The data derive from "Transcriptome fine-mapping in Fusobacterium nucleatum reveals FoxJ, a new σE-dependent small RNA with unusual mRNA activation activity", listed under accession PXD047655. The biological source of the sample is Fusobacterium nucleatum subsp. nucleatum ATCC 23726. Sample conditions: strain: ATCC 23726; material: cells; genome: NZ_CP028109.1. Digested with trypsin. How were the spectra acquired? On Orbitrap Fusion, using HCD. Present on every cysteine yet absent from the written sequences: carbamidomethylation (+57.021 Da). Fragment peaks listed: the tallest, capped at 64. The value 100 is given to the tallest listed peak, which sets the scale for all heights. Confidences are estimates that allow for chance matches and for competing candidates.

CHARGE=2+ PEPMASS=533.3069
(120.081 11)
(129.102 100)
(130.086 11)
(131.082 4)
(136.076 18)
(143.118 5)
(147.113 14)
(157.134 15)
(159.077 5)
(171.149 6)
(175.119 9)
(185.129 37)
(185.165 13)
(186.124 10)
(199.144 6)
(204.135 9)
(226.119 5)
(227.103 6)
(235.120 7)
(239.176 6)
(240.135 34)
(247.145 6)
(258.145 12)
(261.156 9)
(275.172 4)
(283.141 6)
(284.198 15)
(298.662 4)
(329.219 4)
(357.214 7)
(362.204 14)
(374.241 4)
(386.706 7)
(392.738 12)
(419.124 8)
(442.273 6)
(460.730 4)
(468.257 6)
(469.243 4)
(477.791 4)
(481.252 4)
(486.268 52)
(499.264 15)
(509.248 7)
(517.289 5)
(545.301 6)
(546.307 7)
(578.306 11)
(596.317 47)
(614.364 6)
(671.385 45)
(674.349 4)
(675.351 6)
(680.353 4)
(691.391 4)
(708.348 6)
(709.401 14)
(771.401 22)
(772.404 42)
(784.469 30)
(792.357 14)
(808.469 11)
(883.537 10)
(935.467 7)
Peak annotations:
ion	m/z
y(1)	147.113
y(2)	204.135
y(4)	362.204
y(5)	499.264
y(6)	596.317
y(6)++	298.662
y(7)	709.401
y(8)	808.469
b(2)	159.077
b(3)	258.145
b(4)	357.214
y(1)-H2O	129.102
y(1)-NH3	130.086
y(2)-H2O	186.124
y(5)-H2O	481.252
y(6)-H2O	578.306
y(7)-H2O	691.391
b(3)-H2O	240.135
a(2)	131.082
a(4)	329.219
Potential peptides: {"GTVVLPHGTGK": 0.99}
Mods: none | Elemental formula: C47H80N14O14 | Error: +1.3 ppm | Explained intensity: 40% | Protein: Large ribosomal subunit protein uL1 (rplA, Q8RHI3) | Residues the ladder does not order: G1-T2, G8-T9